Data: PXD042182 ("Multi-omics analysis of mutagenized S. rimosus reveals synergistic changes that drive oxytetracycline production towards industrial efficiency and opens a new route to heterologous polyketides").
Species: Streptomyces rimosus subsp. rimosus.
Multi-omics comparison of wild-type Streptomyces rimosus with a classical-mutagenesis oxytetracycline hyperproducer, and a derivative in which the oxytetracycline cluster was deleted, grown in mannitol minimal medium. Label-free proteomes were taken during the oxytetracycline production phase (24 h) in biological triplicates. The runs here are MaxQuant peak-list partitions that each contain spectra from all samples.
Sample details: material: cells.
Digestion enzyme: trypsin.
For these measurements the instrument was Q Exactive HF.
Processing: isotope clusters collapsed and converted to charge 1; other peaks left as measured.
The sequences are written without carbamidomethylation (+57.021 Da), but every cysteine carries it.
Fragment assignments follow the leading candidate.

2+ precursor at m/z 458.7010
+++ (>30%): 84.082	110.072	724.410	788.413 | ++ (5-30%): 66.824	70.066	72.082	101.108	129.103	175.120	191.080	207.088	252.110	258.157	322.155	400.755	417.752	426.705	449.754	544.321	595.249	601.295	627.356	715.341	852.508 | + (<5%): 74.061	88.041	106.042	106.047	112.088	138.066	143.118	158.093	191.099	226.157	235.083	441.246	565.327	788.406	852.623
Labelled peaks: 110.072 -> immonium H | 258.157 -> y2-CH4SO | 175.120 -> y1 | 252.110 -> b2 | 72.082 -> immonium V | 322.155 -> y2 | 715.341 -> y6-CH4SO | 601.295 -> y5-CH4SO | 595.249 -> b5 | 426.705 -> precursor-CH4SO++ | 158.093 -> y1-NH3 | 112.088 -> immonium R-NH3 | 235.083 -> b2-NH3 | 88.041 -> immonium D
Candidate sequences:
#1 HNVEDM[+15.9949]R: probable
Modified residues: oxidation on M6; Formula: C35H57N13O14S; Bonds covered: 3 of 6; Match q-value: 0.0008; Stretches of unproven order: H1-N2, V3-D5